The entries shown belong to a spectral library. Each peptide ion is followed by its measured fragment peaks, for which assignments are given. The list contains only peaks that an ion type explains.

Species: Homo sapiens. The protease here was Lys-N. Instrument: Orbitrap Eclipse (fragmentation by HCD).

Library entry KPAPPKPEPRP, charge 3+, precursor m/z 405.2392
141.102[13] = int. PA-CO;
169.096[15] = int. PA;
199.107[7] = int. PE-CO;
226.155[19] = b2;
227.101[6] = int. PE;
280.165[7] = b3-NH3;
297.193[7] = b3;
298.163[20] = y5²⁺;
323.206[26] = int. PPK;
352.196[6] = y3-NH3;
369.223[57] = y3;
394.245[17] = b4;
410.738[18] = y7²⁺;
459.262[100] = y8²⁺;
494.779[11] = y9²⁺;
498.265[12] = y4;
543.304[14] = y10²⁺;
549.303[7] = int. PPKPE;
595.317[76] = y5;
820.463[30] = y7;
917.523[13] = y8
Conf.: 0.99

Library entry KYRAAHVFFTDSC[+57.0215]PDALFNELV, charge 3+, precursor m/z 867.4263
120.081[88] = immonium F;
136.076[23] = immonium Y;
231.171[23] = y2;
284.123[29] = int. PDA;
413.737[24] = b7²⁺;
487.272[16] = b8²⁺;
792.378[56] = b13²⁺;
898.423[47] = b15²⁺;
920.456[19] = y8;
933.942[59] = b16²⁺;
990.469[100] = b17²⁺;
1064.012[47] = b18²⁺;
1121.041[23] = b19²⁺;
1185.561[41] = b20²⁺;
1336.676[17] = b11
Conf.: 0.99